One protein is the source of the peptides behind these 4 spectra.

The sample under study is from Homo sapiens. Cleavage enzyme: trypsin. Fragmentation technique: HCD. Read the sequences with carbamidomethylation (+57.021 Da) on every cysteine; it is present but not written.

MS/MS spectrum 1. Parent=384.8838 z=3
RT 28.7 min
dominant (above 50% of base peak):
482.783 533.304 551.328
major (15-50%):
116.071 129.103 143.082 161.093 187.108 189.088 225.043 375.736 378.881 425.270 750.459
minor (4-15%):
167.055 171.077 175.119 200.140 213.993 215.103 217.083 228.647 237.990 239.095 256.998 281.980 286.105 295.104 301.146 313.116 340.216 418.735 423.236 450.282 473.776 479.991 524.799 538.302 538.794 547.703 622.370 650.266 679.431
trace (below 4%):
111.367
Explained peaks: y(1)-18 = 129.10, a(2) = 161.09, b(2)-18 = 171.08, internal-DV-28 = 187.11, b(2) = 189.09, internal-AK = 200.14, internal-DV = 215.10, internal-TD = 217.08, b(3)-18 = 286.11, y(5)^2 = 340.22, y(6)^2 = 375.74, p-18^3 = 378.88, y(7)^2 = 425.27, y(3) = 450.28, y(8)-18^2 = 473.78, y(8)^2 = 482.78, y(9)-17^2 = 524.80, y(9)^2 = 533.30, y(4) = 551.33, y(5) = 679.43, y(6) = 750.46
Match: STDVAKTFRK
Reliability: 0.99

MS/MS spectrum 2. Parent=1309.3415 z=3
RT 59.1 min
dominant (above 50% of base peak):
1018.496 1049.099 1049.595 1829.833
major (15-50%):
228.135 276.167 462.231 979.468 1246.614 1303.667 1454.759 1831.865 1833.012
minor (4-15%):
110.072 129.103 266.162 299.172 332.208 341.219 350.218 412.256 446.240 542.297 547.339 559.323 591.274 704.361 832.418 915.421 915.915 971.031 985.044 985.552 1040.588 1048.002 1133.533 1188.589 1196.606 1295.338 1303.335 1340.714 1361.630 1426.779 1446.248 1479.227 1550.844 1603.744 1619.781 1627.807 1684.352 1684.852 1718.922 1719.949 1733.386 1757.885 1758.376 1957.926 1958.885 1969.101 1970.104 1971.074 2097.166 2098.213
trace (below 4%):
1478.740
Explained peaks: imm H = 110.07, b(2) = 228.14, internal-HK = 266.16, y(2) = 276.17, internal-NLA = 299.17, b(3) = 341.22, b(4) = 412.26, internal-NLAF = 446.24, y(4) = 462.23, b(5)-17 = 542.30, internal-PALHK = 547.34, b(5) = 559.32, y(5) = 591.27, y(6) = 704.36, y(8) = 832.42, y(16)^2 = 915.42, y(16)^2 iso1 = 915.92, y(17)^2 = 979.47, b(17)^2 = 985.04, b(17)^2 iso1 = 985.55, y(9) = 1018.50, b(18)-17^2 = 1040.59, y(18)^2 = 1048.00, b(18)^2 = 1049.10, b(18)^2 iso1 = 1049.60, y(10) = 1133.53, y(21)^2 = 1188.59, y(11) = 1246.61, p-18^3 = 1303.34, p-17^3 = 1303.67, b(23)^2 = 1340.71, y(12) = 1361.63, b(25)-17^2 = 1446.25, b(25)^2 = 1454.76, y(25)^2 = 1478.74, b(13) = 1550.84, y(14) = 1603.74, y(28)^2 = 1627.81, y(29)^2 = 1684.35, y(29)^2 iso1 = 1684.85, b(15) = 1718.92, y(30)^2 = 1757.89, y(30)^2 iso1 = 1758.38, y(16) = 1829.83, y(17) = 1957.93, b(17) = 1969.10, b(17) iso1 = 1970.10, b(18) = 2097.17
Match: LNLAFIANLFNRYPALHKPENQDIDWGALEGETR
Reliability: 0.99

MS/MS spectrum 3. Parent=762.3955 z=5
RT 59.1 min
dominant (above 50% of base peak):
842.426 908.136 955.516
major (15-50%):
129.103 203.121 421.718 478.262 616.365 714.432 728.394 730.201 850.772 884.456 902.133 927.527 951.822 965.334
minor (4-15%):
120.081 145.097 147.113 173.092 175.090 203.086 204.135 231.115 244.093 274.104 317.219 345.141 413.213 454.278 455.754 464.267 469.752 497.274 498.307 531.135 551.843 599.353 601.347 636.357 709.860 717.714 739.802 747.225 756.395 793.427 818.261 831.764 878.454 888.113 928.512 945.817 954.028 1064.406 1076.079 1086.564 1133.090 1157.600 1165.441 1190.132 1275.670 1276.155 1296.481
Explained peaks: imm F = 120.08, y(1)-18 = 129.10, internal-AT-28 = 145.10, y(1) = 147.11, internal-AT = 173.09, internal-MA-28 = 175.09, internal-MA = 203.09, internal-EN = 244.09, internal-TGD = 274.10, y(3) = 317.22, internal-TEN = 345.14, b(7)-17^2 = 413.21, y(4) = 454.28, b(8)-17^2 = 469.75, b(8)^2 = 478.26, b(4) = 498.31, y(9)^2 = 551.84, b(5) = 599.35, y(5) = 601.35, y(10)^2 = 616.37, y(16)^3 = 636.36, y(6) = 714.43, b(6) = 728.39, y(20)^3 = 793.43, y(21)^3 = 831.76, y(22)^3 = 850.77, y(23)^3 = 884.46, y(24)^3 = 908.14, a(8) = 927.53, y(25)^3 = 951.82, y(16)^2 = 954.03, b(8) = 955.52, b(9) = 1086.56, y(19)^2 = 1133.09, b(10) = 1157.60
Match: VREITENLMATGDLDQDGRISFDEFIKIFHGLK
Reliability: 0.99

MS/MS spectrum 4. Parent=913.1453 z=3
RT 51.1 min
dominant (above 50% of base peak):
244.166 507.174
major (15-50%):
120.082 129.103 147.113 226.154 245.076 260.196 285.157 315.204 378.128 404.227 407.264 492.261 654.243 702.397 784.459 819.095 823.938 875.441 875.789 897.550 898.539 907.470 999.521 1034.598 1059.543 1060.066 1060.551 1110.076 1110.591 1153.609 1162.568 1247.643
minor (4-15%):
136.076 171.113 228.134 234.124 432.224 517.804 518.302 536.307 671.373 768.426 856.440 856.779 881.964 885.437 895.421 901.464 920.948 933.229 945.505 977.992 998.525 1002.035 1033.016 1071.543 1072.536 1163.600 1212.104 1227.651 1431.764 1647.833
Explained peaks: imm F = 120.08, y(1)-18 = 129.10, imm Y = 136.08, y(1) = 147.11, b(2) = 171.11, y(2)-18 = 226.15, internal-QV = 228.13, y(2) = 244.17, b(3) = 285.16, y(3) = 315.20, a(4) = 404.23, b(4) = 432.22, y(9)^2 = 517.80, y(6) = 671.37, y(7) = 784.46, y(14)^2 = 823.94, y(22)^3 = 856.44, y(22)^3 iso1 = 856.78, y(8) = 897.55, p-17^3 = 907.47, b(16)^2 = 920.95, y(16)^2 = 945.51, y(9) = 1034.60, y(19)^2 = 1110.08, y(20)^2 = 1153.61, b(20)^2 = 1162.57, b(21)^2 = 1212.10, b(22)^2 = 1247.64, y(12) = 1431.76
Match: IGNFSTDIKDSKAYYHLLEQVAPK
Reliability: 0.99

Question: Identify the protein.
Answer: Plastin-2 (LCP1, P13796).

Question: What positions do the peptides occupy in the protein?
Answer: VREITENLMATGDLDQDGRISFDEFIKIFHGLK (50-82), STDVAKTFRK (83-92), IGNFSTDIKDSKAYYHLLEQVAPK (286-309), LNLAFIANLFNRYPALHKPENQDIDWGALEGETR (362-395).

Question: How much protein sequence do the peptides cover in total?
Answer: Residue count: 101 covered of 627 total (16%).